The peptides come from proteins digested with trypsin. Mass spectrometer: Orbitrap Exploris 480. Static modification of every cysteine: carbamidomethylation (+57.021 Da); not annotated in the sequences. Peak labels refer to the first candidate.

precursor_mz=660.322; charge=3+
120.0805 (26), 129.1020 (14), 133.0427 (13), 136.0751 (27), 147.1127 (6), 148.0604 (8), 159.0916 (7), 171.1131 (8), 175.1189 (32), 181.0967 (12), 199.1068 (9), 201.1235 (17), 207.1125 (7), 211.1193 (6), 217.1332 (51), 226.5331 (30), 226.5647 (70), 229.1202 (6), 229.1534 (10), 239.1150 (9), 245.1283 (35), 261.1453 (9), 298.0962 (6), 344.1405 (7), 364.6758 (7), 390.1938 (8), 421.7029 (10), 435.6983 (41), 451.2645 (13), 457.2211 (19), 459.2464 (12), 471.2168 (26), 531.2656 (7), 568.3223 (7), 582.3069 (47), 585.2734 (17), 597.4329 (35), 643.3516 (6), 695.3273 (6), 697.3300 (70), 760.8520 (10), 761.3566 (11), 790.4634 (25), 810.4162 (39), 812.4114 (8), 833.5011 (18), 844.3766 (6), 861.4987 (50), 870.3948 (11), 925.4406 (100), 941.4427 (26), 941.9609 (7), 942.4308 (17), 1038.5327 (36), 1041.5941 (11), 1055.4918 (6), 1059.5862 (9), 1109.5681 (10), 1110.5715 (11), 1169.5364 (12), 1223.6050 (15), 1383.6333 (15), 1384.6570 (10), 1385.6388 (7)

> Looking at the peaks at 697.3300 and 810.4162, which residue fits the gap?
The interval measures 113.0862 and matches leucine or isoleucine (L/I), residue mass 113.0841.

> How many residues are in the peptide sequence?
It has 16 residues.

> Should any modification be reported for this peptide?
No, there is none to report.

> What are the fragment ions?
y1 175.12
y3 451.26
y4 582.31
y5 697.33
y6 810.42
y7 925.44
y8 1038.53
y9 1109.57
y10 1223.61
y11 1383.63
y12^2 760.85
b2 245.13
b7 870.39
b7^2 435.70
b8^2 471.22
b10 1169.54
b10^2 585.27
a2 217.13
internal LD-CO 201.12
internal TH-CO 211.12
internal LD 229.12
internal TH 239.12
internal HC 298.10
immonium F 120.08
immonium C(cam) 133.04
immonium Y 136.08
y12^2+i 761.36
y9+i 1110.57

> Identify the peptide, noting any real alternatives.
PFITHCNALDIDMYLR - 0.99

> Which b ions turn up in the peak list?
b2, b7, b8 and b10.